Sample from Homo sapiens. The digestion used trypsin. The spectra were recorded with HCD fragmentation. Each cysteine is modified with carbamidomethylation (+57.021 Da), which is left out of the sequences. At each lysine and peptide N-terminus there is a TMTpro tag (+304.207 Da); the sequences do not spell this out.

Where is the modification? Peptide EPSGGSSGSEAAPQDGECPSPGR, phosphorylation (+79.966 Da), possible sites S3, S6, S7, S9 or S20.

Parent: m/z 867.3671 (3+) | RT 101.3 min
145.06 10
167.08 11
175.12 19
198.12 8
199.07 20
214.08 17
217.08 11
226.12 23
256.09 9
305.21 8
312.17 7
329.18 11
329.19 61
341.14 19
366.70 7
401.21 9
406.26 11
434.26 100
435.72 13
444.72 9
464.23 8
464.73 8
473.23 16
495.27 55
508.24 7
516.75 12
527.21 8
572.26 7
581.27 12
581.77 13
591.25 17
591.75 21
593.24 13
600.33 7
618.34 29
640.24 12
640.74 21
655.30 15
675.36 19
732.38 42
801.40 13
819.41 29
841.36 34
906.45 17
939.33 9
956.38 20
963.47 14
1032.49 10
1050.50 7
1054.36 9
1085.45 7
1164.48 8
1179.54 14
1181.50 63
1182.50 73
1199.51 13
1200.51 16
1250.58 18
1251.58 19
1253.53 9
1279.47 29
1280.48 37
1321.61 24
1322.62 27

Supporting ion data: b11 at 1250.58, y11 at 1279.47 and b12 at 1321.61. Fit: S20, not S9. Ion(s) b11 at 1250.58, y11 at 1279.47 and b12 at 1321.61: match for S20, no match for S7. The modification must be on S20, not on S6, to fit b6 at 819.41, y11 at 1279.47 and b12 at 1321.61. S20 carries the modification: EPSGGSSGSEAAPQDGECPS(ph)PGR.

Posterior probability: 99%
Explained peaks: internal-SG 145.06; y1 175.12; internal-PQ-CO 198.12; internal-SE-H2O 199.07; internal-SE 217.08; internal-PQ 226.12; whole tag 305.21; y3-NH3 312.17; y3 329.19; internal-PQD 341.14; a1 406.26; b1 434.26; y5-H3PO4 495.27; internal-PQDGE 527.21; y11-H3PO4 2+ 591.25; y11-H3PO4 2+ 13C 591.75; y5 593.24; b3-H2O 600.33; b3 618.34; y11 2+ 640.24; y6-H3PO4 655.30; b4 675.36; b5 732.38; b6-H2O 801.40; b6 819.41; y8-H3PO4 841.36; b7 906.45; y8 939.33; y9-H3PO4 956.38; b8 963.47; b9-H2O 1032.49; b9 1050.50; y9 1054.36; b10 1179.54; y11-H3PO4 1181.50; y11-H3PO4 13C 1182.50; b11 1250.58; b11 13C 1251.58; y11 1279.47; y11 13C 1280.48; b12 1321.61; b12 13C 1322.62